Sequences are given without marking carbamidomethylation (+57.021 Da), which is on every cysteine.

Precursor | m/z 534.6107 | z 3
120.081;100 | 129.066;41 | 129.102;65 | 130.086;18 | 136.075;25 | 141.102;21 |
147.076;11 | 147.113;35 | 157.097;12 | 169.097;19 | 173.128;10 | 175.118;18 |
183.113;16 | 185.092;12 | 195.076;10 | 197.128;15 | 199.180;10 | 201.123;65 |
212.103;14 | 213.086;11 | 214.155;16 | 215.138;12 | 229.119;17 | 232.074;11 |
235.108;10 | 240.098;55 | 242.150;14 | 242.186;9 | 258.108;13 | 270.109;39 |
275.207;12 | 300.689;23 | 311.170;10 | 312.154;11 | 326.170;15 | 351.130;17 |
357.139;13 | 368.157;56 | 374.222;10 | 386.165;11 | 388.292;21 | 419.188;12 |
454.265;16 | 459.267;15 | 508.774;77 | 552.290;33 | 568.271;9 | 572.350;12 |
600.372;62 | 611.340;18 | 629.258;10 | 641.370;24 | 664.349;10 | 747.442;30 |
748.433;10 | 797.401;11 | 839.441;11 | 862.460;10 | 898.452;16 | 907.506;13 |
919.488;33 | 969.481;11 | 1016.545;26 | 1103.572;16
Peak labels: y1 at 147.11; y2 at 275.21; y3 at 388.29; y5 at 600.37; y5^2 at 300.69; y6 at 747.44; y6^2 at 374.22; y7 at 862.46; y8 at 919.49; y9 at 1016.55; y9^2 at 508.77; y10 at 1103.57; y10^2 at 552.29; b2 at 258.11; b3 at 386.17; y1-H2O at 129.10; y1-NH3 at 130.09; y12-NH3^2 at 664.35; b2-H2O at 240.10; b3-H2O at 368.16; b5-H2O at 568.27; internal-SP-CO at 157.10; internal-IS-CO at 173.13; internal-IS-H2O at 183.11; internal-SP at 185.09; internal-IS at 201.12; internal-PD at 213.09; internal-QI-CO at 214.16; internal-DL at 229.12; internal-QI at 242.15; internal-LK at 242.19; internal-PGD at 270.11; internal-PDL at 326.17; internal-SPGD at 357.14; internal-PDLK at 454.27; internal-PGDFPD at 629.26; imm(F) at 120.08
Hits:
#1 EQQISPGDFPDLKK 0.99
Modified residues: none | Formula: C71H112N18O24 | Intensity explained: 71%

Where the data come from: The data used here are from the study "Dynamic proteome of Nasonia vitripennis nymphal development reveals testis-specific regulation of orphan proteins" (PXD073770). In terms of species, the sample is from Nasonia vitripennis. The proteins had been digested by trypsin. Spectrometer: Q Exactive HF.